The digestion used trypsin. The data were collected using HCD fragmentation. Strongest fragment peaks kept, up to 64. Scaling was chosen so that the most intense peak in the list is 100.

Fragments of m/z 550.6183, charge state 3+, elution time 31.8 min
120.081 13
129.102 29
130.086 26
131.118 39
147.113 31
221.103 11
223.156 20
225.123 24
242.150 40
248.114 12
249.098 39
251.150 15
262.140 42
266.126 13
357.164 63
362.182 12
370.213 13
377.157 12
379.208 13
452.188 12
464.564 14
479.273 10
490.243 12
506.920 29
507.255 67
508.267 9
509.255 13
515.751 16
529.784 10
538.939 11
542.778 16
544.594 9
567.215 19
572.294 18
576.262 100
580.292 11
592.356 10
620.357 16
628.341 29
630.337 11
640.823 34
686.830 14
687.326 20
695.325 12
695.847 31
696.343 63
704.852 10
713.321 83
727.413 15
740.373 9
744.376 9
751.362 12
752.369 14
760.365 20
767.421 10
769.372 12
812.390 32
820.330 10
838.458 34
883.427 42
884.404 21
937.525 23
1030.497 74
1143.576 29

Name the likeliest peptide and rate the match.
LQQHIFAVHGQEDK
Conf.: 0.99

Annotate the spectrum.
147.11 is y1, 262.14 is y2, 576.26 is y5, 713.32 is y6, 357.16 is y6++, 812.39 is y7, 883.43 is y8, 1030.50 is y9, 515.75 is y9++, 1143.58 is y10, 572.29 is y10++, 640.82 is y11++, 704.85 is y12++, 242.15 is b2, 370.21 is b3, 620.36 is b5, 767.42 is b6, 838.46 is b7, 937.53 is b8, 630.34 is b11++, 752.37 is b13++, 129.10 is y1-H2O, 130.09 is y1-NH3, 695.85 is y12-H2O++, 696.34 is y12-NH3++, 760.37 is y13-NH3++, 225.12 is b2-NH3, 490.24 is b4-NH3, 592.36 is a5, 223.16 is int(HI-CO), 251.15 is int(HI), 266.13 is int(QH), 379.21 is int(QHI), 452.19 is int(HGQE), 120.08 is imm. F

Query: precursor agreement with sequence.
m/z calculated: 550.6180. Resulting error: +0.6 ppm.

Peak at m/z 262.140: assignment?
Ion y2 is the peak at m/z 262.140: the last 2 residues (DK), charge 1+.

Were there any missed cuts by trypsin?
None were missed.

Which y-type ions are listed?
y1, y2, y5, y6, y7, y8, y9, y10, y11 and y12.